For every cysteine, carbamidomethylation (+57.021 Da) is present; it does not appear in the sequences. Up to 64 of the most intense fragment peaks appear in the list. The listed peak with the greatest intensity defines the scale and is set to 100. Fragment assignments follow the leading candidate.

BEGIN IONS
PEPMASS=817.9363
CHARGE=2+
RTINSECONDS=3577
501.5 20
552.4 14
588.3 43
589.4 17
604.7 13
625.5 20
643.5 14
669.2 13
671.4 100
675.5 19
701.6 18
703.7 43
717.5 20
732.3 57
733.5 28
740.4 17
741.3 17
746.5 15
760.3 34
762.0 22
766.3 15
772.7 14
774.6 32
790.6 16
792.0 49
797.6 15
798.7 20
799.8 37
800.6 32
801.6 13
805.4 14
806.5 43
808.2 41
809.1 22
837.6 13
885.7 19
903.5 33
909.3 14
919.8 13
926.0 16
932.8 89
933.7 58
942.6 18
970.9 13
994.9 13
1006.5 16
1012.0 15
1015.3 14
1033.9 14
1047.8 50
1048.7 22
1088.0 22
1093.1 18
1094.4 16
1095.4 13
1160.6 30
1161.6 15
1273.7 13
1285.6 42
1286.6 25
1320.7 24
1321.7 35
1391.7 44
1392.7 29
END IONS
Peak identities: y5 = 501.5, y8 = 732.3, y12 = 1160.6, y13 = 1273.7, b8 = 903.5, b13 = 1320.7, b14 = 1391.7, b9-H2O = 942.6, y6 or b5 = 588.3, y7 or a6 = 675.5, b10 or y11 = 1047.8, y8 13C = 733.5, y12 13C = 1161.6, b14 13C = 1392.7
Call: VYVIIDLSGSSGEAPK
Confidence: 99%
Other contenders: none
Mods: none
Monoisotopic mass: 1633.8563 Da
Precursor mass error: +1.1 ppm
Bonds covered: 6 of 15
Protein: Protein kinase C epsilon type (Prkce, P16054)
Species: Mus musculus

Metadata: The sample under study is from Mus musculus. Proteins were digested with trypsin. Spectra from LTQ Orbitrap, fragmentation method CID. Fragment masses are of low resolution, good to about 0.5 m/z.